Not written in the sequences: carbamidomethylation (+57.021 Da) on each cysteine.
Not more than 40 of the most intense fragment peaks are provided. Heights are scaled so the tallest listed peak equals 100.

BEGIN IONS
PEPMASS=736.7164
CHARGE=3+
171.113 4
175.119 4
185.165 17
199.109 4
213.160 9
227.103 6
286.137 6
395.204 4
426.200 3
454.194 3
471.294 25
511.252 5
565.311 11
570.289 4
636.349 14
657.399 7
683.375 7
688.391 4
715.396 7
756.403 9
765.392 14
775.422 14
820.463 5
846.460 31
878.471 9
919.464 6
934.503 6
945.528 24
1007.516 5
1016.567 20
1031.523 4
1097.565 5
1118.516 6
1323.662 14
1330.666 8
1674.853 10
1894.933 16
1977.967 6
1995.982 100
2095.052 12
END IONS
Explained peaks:
y1 +R: 175.119
y3 +GY: 395.204
y5 +GL: 565.311
y6 +A: 636.349
y7 +E: 765.392
y8 +L: 878.471
y9 +E: 1007.516
y15: 1674.853
y16^2+ +Y: 919.464
y17 +G: 1894.933
y18 +T: 1995.982
y19 +V: 2095.052
b2 +IV: 213.160
b9: 1031.523
b12 +VAE: 1330.666
y18-H2O: 1977.967
a2: 185.165
internal-VA: 171.113
Potential peptides:
- IVTGYPRDEVAELEAGLGYR | 99%
Modified residues: none; Error: +2.3 ppm; Intensity explained: 54%; Organism: Enterobacter cloacae; Neutral mass: 2207.127 Da

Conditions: Organism(s): Enterobacter cloacae. Sample conditions: strain: ATCC 23355; material: cell lysate; extract: streptavidin enrichment of click-labelled proteins. Proteins were proteolysed with trypsin. The spectra were recorded on Q Exactive Plus. The software merged each recognised isotope cluster into one peak at charge 1.